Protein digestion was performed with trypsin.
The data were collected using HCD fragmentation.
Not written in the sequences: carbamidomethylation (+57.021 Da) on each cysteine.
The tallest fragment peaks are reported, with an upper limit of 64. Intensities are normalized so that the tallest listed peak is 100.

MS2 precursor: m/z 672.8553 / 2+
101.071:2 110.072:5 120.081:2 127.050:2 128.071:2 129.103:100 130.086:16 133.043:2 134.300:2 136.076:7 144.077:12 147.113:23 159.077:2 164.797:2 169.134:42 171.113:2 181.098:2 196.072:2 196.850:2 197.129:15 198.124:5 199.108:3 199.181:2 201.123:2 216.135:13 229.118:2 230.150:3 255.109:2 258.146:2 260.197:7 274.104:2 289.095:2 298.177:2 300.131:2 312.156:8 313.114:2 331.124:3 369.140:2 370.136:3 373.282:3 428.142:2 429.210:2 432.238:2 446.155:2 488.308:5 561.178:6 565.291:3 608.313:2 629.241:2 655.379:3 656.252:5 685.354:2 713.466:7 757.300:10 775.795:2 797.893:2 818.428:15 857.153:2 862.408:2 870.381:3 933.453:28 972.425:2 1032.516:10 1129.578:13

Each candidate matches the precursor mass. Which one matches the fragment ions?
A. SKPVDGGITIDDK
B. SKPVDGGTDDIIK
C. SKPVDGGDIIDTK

Answer: B, SKPVDGGTDDIIK.

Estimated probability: 99%
Fragment annotation: 147.113 = y1, 260.197 = y2, 373.282 = y3, 488.308 = y4, 818.428 = y8, 933.453 = y9, 1032.516 = y10, 1129.578 = y11, 565.291 = y11^2, 216.135 = b2, 972.425 = b10, 129.103 = y1-H2O, 130.086 = y1-NH3, 198.124 = b2-H2O, 199.108 = b2-NH3, 274.104 = int. GTD, 312.156 = int. PVD, 331.124 = int. DGGT